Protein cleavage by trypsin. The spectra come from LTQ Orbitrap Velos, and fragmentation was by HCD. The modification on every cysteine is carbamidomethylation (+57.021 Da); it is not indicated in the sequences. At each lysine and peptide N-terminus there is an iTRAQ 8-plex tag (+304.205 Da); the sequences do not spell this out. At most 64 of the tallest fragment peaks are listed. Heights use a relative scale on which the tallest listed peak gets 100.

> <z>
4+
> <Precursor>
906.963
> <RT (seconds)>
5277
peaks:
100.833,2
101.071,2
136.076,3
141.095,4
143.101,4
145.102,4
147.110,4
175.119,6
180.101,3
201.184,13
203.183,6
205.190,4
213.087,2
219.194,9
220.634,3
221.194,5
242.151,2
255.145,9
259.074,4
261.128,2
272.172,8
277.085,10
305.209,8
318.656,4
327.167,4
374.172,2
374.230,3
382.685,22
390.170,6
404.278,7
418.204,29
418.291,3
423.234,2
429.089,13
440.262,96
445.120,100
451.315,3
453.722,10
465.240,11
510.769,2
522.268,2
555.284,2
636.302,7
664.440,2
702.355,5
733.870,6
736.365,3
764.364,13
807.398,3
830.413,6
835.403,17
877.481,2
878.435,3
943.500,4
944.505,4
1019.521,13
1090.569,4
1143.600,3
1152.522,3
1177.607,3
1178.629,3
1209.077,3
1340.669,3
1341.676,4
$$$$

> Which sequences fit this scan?
- CGNQAAIM[+15.9949]ELDDTLKYSFLQFDPAPR (0.99)

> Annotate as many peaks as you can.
{"y1+ +R": 175.119, "y2+ +P": 272.172, "y4+ +PA": 440.262, "y4++": 220.634, "y5+ +D": 555.284, "y6+ +F": 702.355, "y7+ +Q": 830.413, "y8+ +L": 943.500, "y9+ +F": 1090.569, "y10+ +S": 1177.607, "y11+ +Y": 1340.669, "b1+ +C": 465.240, "b2+ +G": 522.268, "b3+ +N": 636.302, "b4+ +Q": 764.364, "b5+ +A": 835.403, "b7+ +AI": 1019.521, "b18++": 1341.676, "y2-NH3+": 255.145, "y4-NH3+": 423.234, "a4+": 736.365, "a5+": 807.398, "int. IM[+15.9949]E": 390.170, "imm. Q": 101.071, "imm. Y": 136.076, "intact tag": 305.209, "y8+ M+1": 944.505, "y10+ M+1": 1178.629}

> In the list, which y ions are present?
y1, y2, y4, y5, y6, y7, y8, y9, y10 and y11.